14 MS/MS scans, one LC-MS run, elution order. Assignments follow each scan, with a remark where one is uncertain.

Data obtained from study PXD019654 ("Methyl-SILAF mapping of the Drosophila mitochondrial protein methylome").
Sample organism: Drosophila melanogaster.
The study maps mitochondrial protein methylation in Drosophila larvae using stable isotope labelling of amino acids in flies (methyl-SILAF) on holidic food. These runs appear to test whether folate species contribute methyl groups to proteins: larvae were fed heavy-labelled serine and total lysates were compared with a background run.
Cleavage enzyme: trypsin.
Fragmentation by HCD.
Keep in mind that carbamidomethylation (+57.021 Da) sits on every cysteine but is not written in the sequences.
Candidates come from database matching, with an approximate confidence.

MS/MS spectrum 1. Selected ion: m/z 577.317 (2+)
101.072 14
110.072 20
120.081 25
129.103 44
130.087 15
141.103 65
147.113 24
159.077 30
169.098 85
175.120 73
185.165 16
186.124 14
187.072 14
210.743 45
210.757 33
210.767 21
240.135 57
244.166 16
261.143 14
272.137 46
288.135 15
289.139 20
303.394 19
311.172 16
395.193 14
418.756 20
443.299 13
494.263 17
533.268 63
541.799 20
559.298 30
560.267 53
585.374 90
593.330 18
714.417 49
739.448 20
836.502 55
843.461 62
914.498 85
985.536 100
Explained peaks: 175.120: y1 | 585.374: y5 | 714.417: y6 | 843.461: y7 | 914.498: y8 | 985.536: y9 | 541.799: y10(2+) | 169.098: b2 | 240.135: b3 | 311.172: b4 | 141.103: a2
Proposed sequence: APAAEEPTIVR (secure)
Molecular formula: C50H84N14O17; Calculated monoisotopic mass: 1152.6139 Da; Bond coverage: 7 of 10; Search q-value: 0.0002; Stretches of unproven order: P7-V10

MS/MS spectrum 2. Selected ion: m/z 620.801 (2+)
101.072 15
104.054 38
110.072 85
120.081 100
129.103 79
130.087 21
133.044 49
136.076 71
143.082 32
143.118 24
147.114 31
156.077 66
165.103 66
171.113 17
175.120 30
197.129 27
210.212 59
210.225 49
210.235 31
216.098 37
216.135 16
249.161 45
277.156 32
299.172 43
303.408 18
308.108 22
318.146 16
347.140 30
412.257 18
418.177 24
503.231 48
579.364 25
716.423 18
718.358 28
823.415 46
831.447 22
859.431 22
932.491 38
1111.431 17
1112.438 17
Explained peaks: 503.231: y5 | 718.358: y7 | 831.447: y8 | 932.491: y9 | 308.108: b2 | 120.081: Imm-F | 133.044: Imm-C(cam)
Proposed sequence: FCTISKPAGCV isolated at M+1 (probable)
Molecular formula: C53H86N14O16S2; Calculated monoisotopic mass: 1238.5788 Da; Bond coverage: 4 of 10; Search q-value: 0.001; Stretches of unproven order: F1-C2, S5-K6, P7-V11

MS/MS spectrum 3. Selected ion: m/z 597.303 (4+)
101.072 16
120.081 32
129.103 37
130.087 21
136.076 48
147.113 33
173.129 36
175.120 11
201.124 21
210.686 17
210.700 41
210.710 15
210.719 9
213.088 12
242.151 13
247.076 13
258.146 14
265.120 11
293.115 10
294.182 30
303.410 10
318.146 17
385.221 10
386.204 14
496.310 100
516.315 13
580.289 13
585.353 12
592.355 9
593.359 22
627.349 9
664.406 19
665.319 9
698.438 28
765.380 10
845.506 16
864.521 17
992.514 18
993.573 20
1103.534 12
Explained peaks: 147.113: y1 | 516.315: y4 | 293.115: b2 | 1103.534: b8 | 665.319: b10(2+) | 765.380: b12(2+) | 129.103: y1-18 | 130.087: y1-17 | 258.146: y2-17 | 385.221: y3-18 | 386.204: y3-17 | 627.349: y5-17 | 265.120: a2 | 101.072: Imm-Q | 120.081: Imm-F | 136.076: Imm-Y
Proposed sequence: YEFEQLRHPELSPDQLQQK isolated at M+1 (probable)
Molecular formula: C106H161N29O34; Calculated monoisotopic mass: 2384.1761 Da; Bond coverage: 6 of 18; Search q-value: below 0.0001; Organism: Drosophila melanogaster; Stretches of unproven order: Y1-E2, F3-H8, P9-E10, L11-S12, P13-Q15, L16-Q18

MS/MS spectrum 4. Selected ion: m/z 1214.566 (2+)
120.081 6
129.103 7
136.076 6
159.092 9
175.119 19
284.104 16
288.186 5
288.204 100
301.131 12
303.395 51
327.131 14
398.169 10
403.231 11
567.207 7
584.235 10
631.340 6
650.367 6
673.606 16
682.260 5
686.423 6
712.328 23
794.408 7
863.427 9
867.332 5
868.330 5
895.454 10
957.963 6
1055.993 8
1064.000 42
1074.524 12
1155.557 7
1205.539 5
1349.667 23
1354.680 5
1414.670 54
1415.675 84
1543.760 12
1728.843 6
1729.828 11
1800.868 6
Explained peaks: 175.119: y1 | 288.204: y2 | 403.231: y3 | 631.340: y5 | 794.408: y6 | 895.454: y7 | 1155.557: y9 | 1415.675: y11 | 1543.760: y12 | 1729.828: y14 | 1800.868: y15 | 957.963: y16(2+) | 1064.000: y18(2+) | 301.131: b2 | 284.104: b2-17 | 867.332: b8-17 | 1205.539: parent-17(2+) | 327.131: internal-NPD | 398.169: internal-PDNA | 584.235: internal-PDNAGE | 136.076: Imm-Y | 159.092: Imm-W | 868.330: b8-17+i
Proposed sequence: WNPDNAGEKPYMQ(+0.98)TYEVDLR isolated at M+1 (favoured) or WNPDNAGEKPYMQTYEVDLR isolated at M+2 (outside chance)
Organism: Drosophila melanogaster

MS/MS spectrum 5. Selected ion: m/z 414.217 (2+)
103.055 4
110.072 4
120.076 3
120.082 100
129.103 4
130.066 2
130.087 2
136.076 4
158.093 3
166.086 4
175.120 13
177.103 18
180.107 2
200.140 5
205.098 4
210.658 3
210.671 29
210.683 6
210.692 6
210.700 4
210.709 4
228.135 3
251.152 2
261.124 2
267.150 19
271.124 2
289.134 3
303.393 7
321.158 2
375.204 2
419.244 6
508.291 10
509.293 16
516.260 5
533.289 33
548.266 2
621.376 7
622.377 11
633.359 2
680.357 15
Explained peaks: 175.120: y1 | 419.244: y3 | 680.357: y6 | 205.098: b2 | 158.093: y1-17 | 289.134: y2-17 | 177.103: a2 | 375.204: internal-GGFL | 120.082: Imm-F
Proposed sequence: FGGFLMR (outside chance)

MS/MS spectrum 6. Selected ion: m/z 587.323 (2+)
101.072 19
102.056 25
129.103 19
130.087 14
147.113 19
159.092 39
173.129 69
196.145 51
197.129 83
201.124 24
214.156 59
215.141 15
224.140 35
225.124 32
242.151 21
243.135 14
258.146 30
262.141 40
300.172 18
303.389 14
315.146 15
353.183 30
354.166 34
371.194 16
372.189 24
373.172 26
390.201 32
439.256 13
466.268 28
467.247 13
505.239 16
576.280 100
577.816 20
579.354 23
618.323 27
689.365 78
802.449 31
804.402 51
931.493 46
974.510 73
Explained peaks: 147.113: y1 | 262.141: y2 | 390.201: y3 | 576.280: y4 | 689.365: y5 | 802.449: y6 | 931.493: y7 | 242.151: b2 | 371.194: b3 | 129.103: y1-18 | 130.087: y1-17 | 372.189: y3-18 | 373.172: y3-17 | 224.140: b2-18 | 225.124: b2-17 | 353.183: b3-18 | 354.166: b3-17 | 466.268: b4-18 | 467.247: b4-17 | 579.354: b5-18 | 101.072: a1 | 214.156: a2 | 577.816: parent-18(2+) | 215.141: internal-LE-28 | 243.135: internal-LE | 300.172: internal-IW | 315.146: internal-WQ | 102.056: Imm-E | 159.092: Imm-W
Proposed sequence: QLEIIWQDK isolated at M+1 (secure)
Molecular formula: C54H85N13O16; Calculated monoisotopic mass: 1171.6237 Da; Bond coverage: 7 of 8; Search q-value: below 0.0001; Stretches of unproven order: Q1-L2

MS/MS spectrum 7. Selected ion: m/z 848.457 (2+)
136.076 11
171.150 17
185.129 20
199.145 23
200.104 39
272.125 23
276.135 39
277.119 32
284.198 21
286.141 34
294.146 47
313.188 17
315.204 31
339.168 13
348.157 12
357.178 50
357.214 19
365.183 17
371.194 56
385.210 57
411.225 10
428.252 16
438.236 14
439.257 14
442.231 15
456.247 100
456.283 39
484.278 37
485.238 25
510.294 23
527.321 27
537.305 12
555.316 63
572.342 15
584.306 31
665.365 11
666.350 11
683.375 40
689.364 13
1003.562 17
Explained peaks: 315.204: y3 | 1003.562: y10 | 136.076: Imm-Y
Proposed sequence: LYNGMIGAADKFVPAK isolated at M+1 (outside chance)

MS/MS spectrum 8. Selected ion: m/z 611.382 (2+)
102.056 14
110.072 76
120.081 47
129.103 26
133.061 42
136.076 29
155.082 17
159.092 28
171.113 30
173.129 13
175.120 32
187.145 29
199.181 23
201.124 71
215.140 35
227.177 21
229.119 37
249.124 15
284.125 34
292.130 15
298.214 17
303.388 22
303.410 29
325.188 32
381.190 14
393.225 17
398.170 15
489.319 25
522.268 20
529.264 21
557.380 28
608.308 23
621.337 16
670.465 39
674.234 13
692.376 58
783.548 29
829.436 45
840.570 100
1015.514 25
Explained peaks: 175.120: y1 | 557.380: y5 | 670.465: y6 | 783.548: y7 | 840.570: y8 | 489.319: y9(2+) | 381.190: b4 | 155.082: b2-18 | 110.072: Imm-H
Proposed sequence: ATAHGLIGVLIR isolated at M+1 (secure)
Molecular formula: C55H97N17O14; Calculated monoisotopic mass: 1219.7401 Da; Bond coverage: 6 of 11; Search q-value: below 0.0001; Organism: Drosophila melanogaster; Stretches of unproven order: A1-A3, G8-I11

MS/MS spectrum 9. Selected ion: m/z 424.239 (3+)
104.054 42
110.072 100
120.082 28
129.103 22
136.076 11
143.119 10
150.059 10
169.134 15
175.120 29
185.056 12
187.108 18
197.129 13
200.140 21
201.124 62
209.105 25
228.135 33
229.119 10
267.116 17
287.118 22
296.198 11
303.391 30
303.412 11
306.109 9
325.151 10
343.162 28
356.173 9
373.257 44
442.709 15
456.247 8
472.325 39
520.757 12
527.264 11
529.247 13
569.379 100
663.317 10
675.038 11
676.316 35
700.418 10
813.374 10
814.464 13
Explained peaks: 175.120: y1 | 373.257: y3 | 472.325: y4 | 569.379: y5 | 700.418: y6 | 814.464: y7 | 229.119: b2 | 343.162: b3 | 456.247: b4 | 325.151: b3-18 | 201.124: a2 | 169.134: internal-PV-28 | 197.129: internal-PV | 200.140: internal-LN-28 | 228.135: internal-LN | 296.198: internal-PVV | 104.054: Imm-M
Proposed sequence: DLNLNMPVVVR isolated at M+1 (secure)
Molecular formula: C55H96N16O16S; Calculated monoisotopic mass: 1268.6911 Da; Bond coverage: 8 of 10; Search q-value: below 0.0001; Organism: Drosophila melanogaster; Stretches of unproven order: D1-L2

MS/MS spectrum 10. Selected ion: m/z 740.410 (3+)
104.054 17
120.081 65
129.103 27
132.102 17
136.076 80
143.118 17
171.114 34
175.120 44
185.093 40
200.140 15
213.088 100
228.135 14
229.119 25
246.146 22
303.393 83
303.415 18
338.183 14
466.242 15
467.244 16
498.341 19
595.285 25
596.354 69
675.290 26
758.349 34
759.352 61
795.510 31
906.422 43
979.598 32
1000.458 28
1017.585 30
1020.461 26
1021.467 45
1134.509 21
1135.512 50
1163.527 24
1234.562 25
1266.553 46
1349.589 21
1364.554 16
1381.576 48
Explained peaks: 175.120: y1 | 498.341: y4 | 795.510: y7 | 979.598: y9 | 228.135: b2 | 200.140: a2 | 104.054: Imm-M
Proposed sequence: QVLLGPGSAM(+15.99)GPGGPSPSLPLIR isolated at M+2 (uncertain)

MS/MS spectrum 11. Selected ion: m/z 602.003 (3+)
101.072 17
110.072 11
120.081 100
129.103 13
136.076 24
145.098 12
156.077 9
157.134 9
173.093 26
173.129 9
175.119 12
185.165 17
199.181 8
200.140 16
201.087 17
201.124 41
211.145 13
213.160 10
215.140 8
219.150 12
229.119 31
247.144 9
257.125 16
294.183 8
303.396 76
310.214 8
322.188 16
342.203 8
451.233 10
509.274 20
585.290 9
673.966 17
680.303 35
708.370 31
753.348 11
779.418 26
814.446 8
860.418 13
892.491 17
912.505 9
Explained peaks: 294.183: y2 | 509.274: y4 | 708.370: y6 | 892.491: y8 | 173.093: b2 | 912.505: b9 | 129.103: y1-18 | 585.290: b6-18 | 145.098: a2 | 310.214: internal-PLV | 101.072: Imm-Q | 120.081: Imm-F
Proposed sequence: TAESLTPLVLAAQSQFK (probable)
Molecular formula: C81H134N20O26; Calculated monoisotopic mass: 1802.9778 Da; Bond coverage: 5 of 16; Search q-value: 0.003; Organism: Drosophila melanogaster; Stretches of unproven order: T1-A2, E3-V9, L10-A11, A12-Q13, S14-Q15, F16-K17

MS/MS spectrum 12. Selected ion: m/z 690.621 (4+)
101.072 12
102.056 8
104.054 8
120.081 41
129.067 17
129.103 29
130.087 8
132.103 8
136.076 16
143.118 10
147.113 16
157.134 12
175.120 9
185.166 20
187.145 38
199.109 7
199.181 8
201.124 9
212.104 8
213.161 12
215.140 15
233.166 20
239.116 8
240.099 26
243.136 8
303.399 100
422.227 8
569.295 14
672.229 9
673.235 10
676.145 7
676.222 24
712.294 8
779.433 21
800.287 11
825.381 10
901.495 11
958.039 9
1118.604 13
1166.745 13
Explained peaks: 147.113: y1 | 422.227: y4 | 569.295: y5 | 779.433: y7 | 901.495: y15(2+) | 958.039: y16(2+) | 129.103: y1-18 | 130.087: y1-17 | 239.116: b2-18 | 240.099: b2-17 | 712.294: b6-18 | 825.381: b7-18 | 101.072: a1 | 102.056: Imm-E | 104.054: Imm-M | 120.081: Imm-F
Proposed sequence: QQEQDTLLMIQHRPLFPIFTSSK isolated at M+2 (probable)
Molecular formula: C124H197N33O36S; Calculated monoisotopic mass: 2756.4320 Da; Bond coverage: 6 of 22; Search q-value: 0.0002; Organism: Drosophila melanogaster; Stretches of unproven order: Q1-L7, M9-F16, P17-I18, T20-S22

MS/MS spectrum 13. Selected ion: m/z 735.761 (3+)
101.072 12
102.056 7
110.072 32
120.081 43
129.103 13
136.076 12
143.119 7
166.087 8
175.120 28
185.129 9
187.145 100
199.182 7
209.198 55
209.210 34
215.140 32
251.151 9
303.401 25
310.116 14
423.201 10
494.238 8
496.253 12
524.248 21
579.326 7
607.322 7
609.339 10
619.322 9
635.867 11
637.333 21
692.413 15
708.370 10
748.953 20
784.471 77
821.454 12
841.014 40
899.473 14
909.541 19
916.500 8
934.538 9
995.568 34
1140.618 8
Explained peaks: 175.120: y1 | 916.500: y8 | 579.326: y11(2+) | 635.867: y12(2+) | 692.413: y13(2+) | 748.953: y14(2+) | 784.471: y15(2+) | 841.014: y16(2+) | 909.541: y17(2+) | 995.568: y19(2+) | 215.140: b2 | 524.248: b5 | 637.333: b6 | 708.370: b7 | 821.454: b8 | 934.538: b9 | 899.473: y8-17 | 1140.618: y11-17 | 619.322: b6-18 | 187.145: a2 | 496.253: a5 | 609.339: a6 | 185.129: internal-LA | 251.151: internal-HL | 310.116: internal-GDH | 423.201: internal-LGDH | 102.056: Imm-E | 110.072: Imm-H
Proposed sequence: TLGDHLALLIGAIGENATIRR isolated at M+1 (secure)
Molecular formula: C96H166N30O29; Calculated monoisotopic mass: 2203.2437 Da; Bond coverage: 10 of 20; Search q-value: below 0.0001; Organism: Drosophila melanogaster; Stretches of unproven order: T1-L2, G3-D4, G11-I13, G14-R20

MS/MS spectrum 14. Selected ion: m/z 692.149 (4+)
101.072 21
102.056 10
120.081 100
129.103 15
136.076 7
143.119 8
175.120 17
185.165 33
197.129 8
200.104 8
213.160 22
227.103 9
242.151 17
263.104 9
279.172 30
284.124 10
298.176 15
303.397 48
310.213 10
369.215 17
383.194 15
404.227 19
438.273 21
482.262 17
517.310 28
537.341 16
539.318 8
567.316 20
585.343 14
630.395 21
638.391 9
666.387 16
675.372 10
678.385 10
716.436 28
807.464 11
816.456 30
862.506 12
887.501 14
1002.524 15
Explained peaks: 175.120: y1 | 404.227: y3 | 517.310: y4 | 630.395: y5 | 816.456: y7 | 887.501: y8 | 1002.524: y9 | 213.160: b2 | 310.213: b3 | 807.464: b8 | 185.165: a2 | 200.104: internal-AQ | 227.103: internal-PE | 263.104: internal-FD | 298.176: internal-LPS | 369.215: internal-PSIA | 638.391: internal-PEVLKA | 101.072: Imm-Q | 102.056: Imm-E | 120.081: Imm-F
Proposed sequence: VLPSIAPEVLKAVVAQFDAGELITQR isolated at M+1 (probable)
Molecular formula: C126H210N32O37; Calculated monoisotopic mass: 2763.5535 Da; Bond coverage: 10 of 25; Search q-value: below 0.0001; Organism: Drosophila melanogaster; Stretches of unproven order: V1-L2, S4-E8, V9-F17, G20-E21, T24-Q25